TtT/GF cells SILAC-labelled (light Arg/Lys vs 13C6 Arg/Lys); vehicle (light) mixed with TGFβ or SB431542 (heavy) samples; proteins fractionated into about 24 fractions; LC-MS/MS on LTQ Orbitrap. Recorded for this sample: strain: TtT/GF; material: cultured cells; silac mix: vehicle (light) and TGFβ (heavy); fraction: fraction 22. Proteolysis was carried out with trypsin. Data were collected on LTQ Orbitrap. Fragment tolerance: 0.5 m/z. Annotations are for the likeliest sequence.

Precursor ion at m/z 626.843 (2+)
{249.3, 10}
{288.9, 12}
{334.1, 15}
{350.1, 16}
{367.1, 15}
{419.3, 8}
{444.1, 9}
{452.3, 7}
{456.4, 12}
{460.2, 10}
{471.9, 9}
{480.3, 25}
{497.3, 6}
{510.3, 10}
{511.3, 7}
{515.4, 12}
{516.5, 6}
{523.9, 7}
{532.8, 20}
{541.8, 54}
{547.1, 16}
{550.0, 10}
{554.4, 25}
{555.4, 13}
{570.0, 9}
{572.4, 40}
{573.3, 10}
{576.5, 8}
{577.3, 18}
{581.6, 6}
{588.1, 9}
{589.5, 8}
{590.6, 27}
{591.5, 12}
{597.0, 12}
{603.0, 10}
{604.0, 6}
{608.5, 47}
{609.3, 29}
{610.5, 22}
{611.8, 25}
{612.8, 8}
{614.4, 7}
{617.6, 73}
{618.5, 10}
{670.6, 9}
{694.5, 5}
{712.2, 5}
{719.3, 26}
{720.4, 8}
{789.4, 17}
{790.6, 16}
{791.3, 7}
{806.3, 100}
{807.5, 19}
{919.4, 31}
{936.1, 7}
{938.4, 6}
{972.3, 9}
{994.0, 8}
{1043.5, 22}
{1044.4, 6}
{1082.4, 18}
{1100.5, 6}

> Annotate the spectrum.
y5 (515.4), y6 (572.4), y7 (719.3), y8 (806.3), y9 (919.4), y9²⁺ (460.2), y10²⁺ (541.8), y11²⁺ (577.3), b3 (334.1), b9 (972.3), b10 (1043.5), b11 (1100.5), y5-H2O (497.3), y8-NH3 (789.4), y10 or b11-H2O (1082.4), p-H2O²⁺ (617.6), y5 M+1 (516.5), y6 M+1 (573.3), y7 M+1 (720.4), y8 M+1 (807.5), b10 M+1 (1044.4)

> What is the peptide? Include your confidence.
VAYISFGPHAGK(+6) [high, 99%]

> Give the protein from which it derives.
Large ribosomal subunit protein eL14 (Rpl14, Q9CR57), residues 12 to 23; it is shared, with other genes numbering 1.

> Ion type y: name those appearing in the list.
y5, y6, y7, y8, y9, y10 and y11.

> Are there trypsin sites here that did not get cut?
No, none.